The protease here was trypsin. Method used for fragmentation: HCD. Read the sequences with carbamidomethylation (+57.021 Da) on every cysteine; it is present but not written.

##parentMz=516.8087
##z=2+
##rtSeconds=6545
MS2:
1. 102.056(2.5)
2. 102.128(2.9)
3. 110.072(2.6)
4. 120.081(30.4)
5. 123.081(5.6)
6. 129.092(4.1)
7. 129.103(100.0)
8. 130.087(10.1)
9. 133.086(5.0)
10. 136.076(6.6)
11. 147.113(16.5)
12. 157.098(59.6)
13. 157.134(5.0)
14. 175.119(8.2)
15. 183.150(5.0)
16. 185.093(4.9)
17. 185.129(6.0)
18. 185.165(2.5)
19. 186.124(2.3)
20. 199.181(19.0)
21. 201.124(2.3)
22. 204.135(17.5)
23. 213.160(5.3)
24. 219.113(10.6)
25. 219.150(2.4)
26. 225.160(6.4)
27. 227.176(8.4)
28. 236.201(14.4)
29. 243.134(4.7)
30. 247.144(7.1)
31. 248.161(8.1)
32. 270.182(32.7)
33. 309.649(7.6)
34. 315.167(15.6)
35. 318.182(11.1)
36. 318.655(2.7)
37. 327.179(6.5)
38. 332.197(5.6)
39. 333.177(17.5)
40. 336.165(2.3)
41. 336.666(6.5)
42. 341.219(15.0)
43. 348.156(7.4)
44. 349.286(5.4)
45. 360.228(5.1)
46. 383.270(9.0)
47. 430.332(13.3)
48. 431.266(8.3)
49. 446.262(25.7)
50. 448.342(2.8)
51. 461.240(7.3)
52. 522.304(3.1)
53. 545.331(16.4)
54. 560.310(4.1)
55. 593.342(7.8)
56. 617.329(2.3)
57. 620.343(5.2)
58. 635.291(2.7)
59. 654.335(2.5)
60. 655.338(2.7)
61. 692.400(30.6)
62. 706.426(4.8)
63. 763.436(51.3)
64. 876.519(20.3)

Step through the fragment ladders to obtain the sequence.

Precursor: m/z 516.8087; charge: 2+; neutral mass: 1031.603 Da.

y series, reading in from the C-terminus, initial value water plus a proton (19.018):
y1 147.113: +128.095 = K
y2 204.135: +57.022 = G
y3 333.177: +129.042 = E
y4 446.262: +113.085 = L/I
y5 545.331: +99.069 = V
y6 692.400: +147.069 = F
y7 763.436: +71.036 = A
y8 876.519: +113.083 = L/I
Last y -> MH+ (whole peptide): 156.09 = a gap that could be R, or G + V

From the N-terminus, the b series, with one proton (1.007) as its origin:
b? 157.098: +156.091 = a gap that could be R, or G + V
b? 270.182: +113.084 = L/I
b? 341.219: +71.037 = A

These singly charged ions give only part of the sequence: [156.091 Da]LAFVLEGK. Mass does not tell L from I, so L stands for either.

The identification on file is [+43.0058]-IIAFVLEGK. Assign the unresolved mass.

The gap of 156.091 is [+43.0058]-I, calculated 156.090.
The whole peptide comes to 1031.602 Da, against 1031.603 measured.

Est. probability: 0.99
Ions assigned: immonium E at 102.06 | immonium F at 120.08 | a1 at 129.10 | y1-17 at 130.09 | y1 at 147.11 | b1 at 157.10 | internal IA-28 at 157.13 | internal IA at 185.13 | internal VL-28 at 185.17 | y2-18 at 186.12 | y2 at 204.14 | internal VL at 213.16 | internal AF at 219.11 | internal FV-28 at 219.15 | internal LE at 243.13 | internal FV at 247.14 | b2 at 270.18 | y3-18 at 315.17 | internal AFV at 318.18 | internal IAF at 332.20 | y3 at 333.18 | b3 at 341.22 | internal FVL at 360.23 | internal IAFV at 431.27 | y4 at 446.26 | y5 at 545.33 | y6 at 692.40 | y7 at 763.44 | y8 at 876.52